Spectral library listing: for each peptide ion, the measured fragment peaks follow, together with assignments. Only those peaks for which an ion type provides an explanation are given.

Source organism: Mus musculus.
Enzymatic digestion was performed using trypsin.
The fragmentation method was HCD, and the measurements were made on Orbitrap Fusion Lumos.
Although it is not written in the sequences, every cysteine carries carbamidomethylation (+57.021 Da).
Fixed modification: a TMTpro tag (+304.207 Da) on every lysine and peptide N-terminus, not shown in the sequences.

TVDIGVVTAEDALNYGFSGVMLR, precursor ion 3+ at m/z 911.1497
- 120.081 <0.102> (imm. F)
- 145.097 <0.092> (int. TA-CO)
- 173.092 <0.131> (int. TA)
- 175.119 <0.254> (y1)
- 201.088 <0.124> (int. AE)
- 419.241 <0.106> (y3)
- 575.340 <0.099> (y5)
- 620.358 <0.566> (b3)
- 662.367 <0.237> (y6)
- 733.440 <0.396> (b4)
- 790.462 <1.000> (b5)
- 866.459 <0.454> (y8)
- 889.533 <0.968> (b6)
- 988.598 <0.395> (b7)
- 1029.518 <0.266> (y9)
- 1143.559 <0.380> (y10)
- 1256.650 <0.195> (y11)
Match confidence: 0.99

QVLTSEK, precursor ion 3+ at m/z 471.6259
- 102.055 <0.024> (imm. E)
- 161.092 <0.041> (int. TS-CO)
- 171.077 <0.073> (int. TS-H2O)
- 185.165 <0.111> (int. VL-CO)
- 189.087 <0.095> (int. TS)
- 197.129 <0.022> (int. LT-H2O)
- 199.071 <0.018> (int. SE-H2O)
- 213.160 <0.038> (int. VL)
- 215.139 <0.039> (int. LT)
- 217.082 <0.038> (int. SE)
- 226.164 <0.018> (y1++)
- 281.680 <0.053> (y2-H2O++)
- 305.215 <0.125> (intact tag)
- 405.278 <0.076> (a1)
- 433.273 <1.000> (b1)
- 451.320 <0.612> (y1)
- 504.347 <0.156> (a2)
- 515.316 <0.015> (b2-NH3)
- 532.342 <0.991> (b2)
- 562.353 <0.066> (y2-H2O)
- 580.363 <0.229> (y2)
- 617.431 <0.028> (a3)
- 645.426 <0.210> (b3)
- 649.384 <0.029> (y3-H2O)
- 667.396 <0.246> (y3)
- 728.464 <0.040> (b4-H2O)
- 746.475 <0.031> (b4)
- 750.433 <0.022> (y4-H2O)
- 768.443 <0.178> (y4)
- 815.495 <0.017> (b5-H2O)
Match confidence: 0.99

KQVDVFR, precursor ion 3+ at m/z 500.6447
- 120.081 <0.157> (imm. F)
- 158.092 <0.098> (y1-NH3)
- 175.119 <0.579> (y1)
- 305.161 <0.134> (y2-NH3)
- 305.215 <0.103> (intact tag)
- 322.188 <0.089> (y2)
- 369.261 <0.095> (b1++)
- 421.256 <1.000> (y3)
- 433.292 <0.111> (b2++)
- 482.826 <0.055> (b3++)
- 519.256 <0.039> (y4-NH3)
- 536.283 <0.070> (y4)
- 540.339 <0.747> (b4++)
- 589.874 <0.148> (b5++)
- 635.351 <0.045> (y5)
- 763.410 <0.102> (y6)
Match confidence: 0.99